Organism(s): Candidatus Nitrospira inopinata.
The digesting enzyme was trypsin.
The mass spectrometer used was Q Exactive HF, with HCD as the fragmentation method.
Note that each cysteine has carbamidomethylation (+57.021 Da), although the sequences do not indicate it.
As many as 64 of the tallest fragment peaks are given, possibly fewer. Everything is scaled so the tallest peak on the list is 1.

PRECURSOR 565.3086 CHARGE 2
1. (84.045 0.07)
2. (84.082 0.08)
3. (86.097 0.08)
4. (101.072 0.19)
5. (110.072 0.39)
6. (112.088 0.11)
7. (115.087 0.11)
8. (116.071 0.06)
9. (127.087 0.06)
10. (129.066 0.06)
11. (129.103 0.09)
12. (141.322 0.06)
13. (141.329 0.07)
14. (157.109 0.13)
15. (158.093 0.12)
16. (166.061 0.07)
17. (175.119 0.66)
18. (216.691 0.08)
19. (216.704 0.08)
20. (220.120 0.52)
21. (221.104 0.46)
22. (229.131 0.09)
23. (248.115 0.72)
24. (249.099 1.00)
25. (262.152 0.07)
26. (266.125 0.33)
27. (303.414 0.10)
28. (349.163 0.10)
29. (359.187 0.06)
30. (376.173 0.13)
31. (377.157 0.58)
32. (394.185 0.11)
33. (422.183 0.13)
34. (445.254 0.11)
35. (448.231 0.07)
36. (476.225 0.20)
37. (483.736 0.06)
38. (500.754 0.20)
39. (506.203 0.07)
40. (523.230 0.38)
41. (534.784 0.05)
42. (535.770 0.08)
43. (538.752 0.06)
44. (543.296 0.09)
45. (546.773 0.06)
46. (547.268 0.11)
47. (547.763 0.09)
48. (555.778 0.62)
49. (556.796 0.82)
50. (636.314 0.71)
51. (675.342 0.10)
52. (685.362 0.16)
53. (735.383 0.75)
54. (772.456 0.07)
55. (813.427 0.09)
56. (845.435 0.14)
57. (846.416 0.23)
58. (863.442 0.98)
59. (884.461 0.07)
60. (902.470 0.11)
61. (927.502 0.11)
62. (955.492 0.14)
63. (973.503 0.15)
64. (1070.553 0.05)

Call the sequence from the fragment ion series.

Precursor m/z 565.3086 at 2+ works out to 1128.603 Da neutral mass.

y fragments, read from the C-terminus, starting with one water and one proton (19.018):
y1 175.119: +156.101 = R
y(n) 445.254: +270.135 = a gap that fits N + R (order open)
y(n) 675.342: +230.088 = a gap that fits E + T (order open)
y(n) 902.470: +227.128 = a gap that fits A + R, or L/I + N, or Q + V (order open)
y(n) 973.503: +71.033 = A
Last y -> MH+ (whole peptide): 156.11 = R

b series (read from the N-terminus; start 1.007, a proton):
b(n) 685.362: +684.355 = a gap that this step does not resolve
b(n) 813.427: +128.065 = Q
b(n) 884.461: +71.034 = A
b(n) 955.492: +71.031 = A
From the final b ion to the full peptide (MH+, water subtracted): 156.11 = R

What the steps support is RA<227.128><230.088>QAAR; they leave the rest open.

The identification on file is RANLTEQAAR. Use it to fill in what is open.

227.128 = NL (calculated 227.127)
230.088 = TE (calculated 230.090)
Peptide mass: 1128.600 Da (calculated).

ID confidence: 0.99
Interpreted peaks: Imm-E-H2O (84.045) | Imm-L/I (86.097) | Imm-Q (101.072) | Imm-R-NH3 (112.088) | y1-H2O (157.109) | y1-NH3 (158.093) | y1 (175.119) | y2-NH3 (229.131) | y4 (445.254) | p-NH3++ (556.796) | y6 (675.342) | b6 (685.362) | b7 (813.427) | b8 (884.461) | y8 (902.470) | a9 (927.502) | b9 (955.492) | y9 (973.503)